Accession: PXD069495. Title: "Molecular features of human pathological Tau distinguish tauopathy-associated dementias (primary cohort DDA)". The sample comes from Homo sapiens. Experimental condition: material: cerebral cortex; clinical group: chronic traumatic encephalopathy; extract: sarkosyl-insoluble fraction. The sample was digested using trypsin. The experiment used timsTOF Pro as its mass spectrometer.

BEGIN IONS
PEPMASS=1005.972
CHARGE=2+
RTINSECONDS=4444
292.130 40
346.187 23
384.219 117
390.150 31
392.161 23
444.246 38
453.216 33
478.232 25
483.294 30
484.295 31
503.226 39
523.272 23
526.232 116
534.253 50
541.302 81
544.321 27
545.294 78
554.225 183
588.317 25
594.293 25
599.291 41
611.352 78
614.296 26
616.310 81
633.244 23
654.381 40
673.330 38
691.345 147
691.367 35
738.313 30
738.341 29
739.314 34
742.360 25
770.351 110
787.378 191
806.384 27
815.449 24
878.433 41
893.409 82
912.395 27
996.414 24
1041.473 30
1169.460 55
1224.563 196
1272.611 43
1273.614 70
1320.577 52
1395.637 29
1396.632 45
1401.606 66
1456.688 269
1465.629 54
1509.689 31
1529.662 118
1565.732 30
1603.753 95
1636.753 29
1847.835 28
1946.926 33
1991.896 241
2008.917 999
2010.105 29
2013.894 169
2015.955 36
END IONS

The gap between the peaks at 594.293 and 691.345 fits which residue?
Observed difference: 97.052. Matching residue: proline (P). Residue mass: 97.053.

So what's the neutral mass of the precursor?
The value is 2009.929 Da, the product of (m/z − 1.00728) and 2.

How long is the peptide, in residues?
It has 20 residues.

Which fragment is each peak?
346.187 [y(4)]; 594.293 [y(6) +FT]; 691.345 [y(7) +P]; 806.384 [y(8) +D]; 893.409 [y(9) +S]; 1224.563 [y(12) +PSF]; 1395.637 [y(14) +GN]; 1565.732 [y(16) +GL]; 503.226 [b(5)]; 616.310 [b(6) +L]; 673.330 [b(7) +G]; 787.378 [b(8) +N]; 1320.577 [b(13)]; 599.291 [b(6)-NH3]; 770.351 [b(8)-NH3]; 588.317 [a(6)]; 1396.632 [y(14) 13C]

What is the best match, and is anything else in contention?
GQM(+15.99)LGLGNPSFSDPFTGGGR, near certain

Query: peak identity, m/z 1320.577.
Ion: b(13). m/z: 1320.577. Corresponds to the first 13 residues (GQMLGLGNPSFSD), charge 1+.

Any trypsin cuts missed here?
None present.

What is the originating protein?
Phospholipase A-2-activating protein (PLAA, Q9Y263), residues 457 to 476.

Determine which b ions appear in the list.
b5, b6, b7, b8 and b13.